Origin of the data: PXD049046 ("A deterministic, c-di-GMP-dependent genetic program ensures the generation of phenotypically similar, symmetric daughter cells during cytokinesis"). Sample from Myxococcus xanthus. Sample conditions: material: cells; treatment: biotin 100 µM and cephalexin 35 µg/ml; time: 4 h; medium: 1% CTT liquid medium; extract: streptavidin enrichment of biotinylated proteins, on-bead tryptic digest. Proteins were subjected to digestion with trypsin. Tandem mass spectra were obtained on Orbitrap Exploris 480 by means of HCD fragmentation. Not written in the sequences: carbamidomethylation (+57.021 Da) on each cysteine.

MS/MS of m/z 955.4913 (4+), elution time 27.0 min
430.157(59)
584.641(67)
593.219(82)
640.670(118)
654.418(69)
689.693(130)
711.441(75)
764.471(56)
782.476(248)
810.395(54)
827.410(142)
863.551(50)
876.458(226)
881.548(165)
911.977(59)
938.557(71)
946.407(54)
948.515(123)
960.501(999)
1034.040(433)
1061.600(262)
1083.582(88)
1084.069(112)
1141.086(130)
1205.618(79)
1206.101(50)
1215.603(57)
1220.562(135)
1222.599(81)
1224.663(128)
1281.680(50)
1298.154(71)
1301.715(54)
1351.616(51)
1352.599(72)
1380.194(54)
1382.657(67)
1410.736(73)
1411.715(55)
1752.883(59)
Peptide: KVIFSSTGGAIYGEQDVFPAPESHPTRPISPYGVSK
Confidence in the match: strong
Theoretical neutral mass: 3817.9315 Da
Explained intensity: 64%
Order not fixed by the main ion series: K1-A10, P21-H24, P25-K36
Fragment matches: 960.501 [y18²⁺] | 1034.040 [y19²⁺] | 1061.600 [b11] | 876.458 [y16²⁺] | 827.410 [b16²⁺] | 1141.086 [y21²⁺] | 689.693 [y19³⁺] | 1224.663 [b12] | 948.515 [b10] | 640.670 [y18³⁺] | 1410.736 [b14] | 1298.154 [y24²⁺] | 584.641 [y16³⁺] | 1752.883 [b17] | 430.157 [int. GEQD] | 911.977 [y17²⁺] | 1301.715 [y12] | 1281.680 [b13]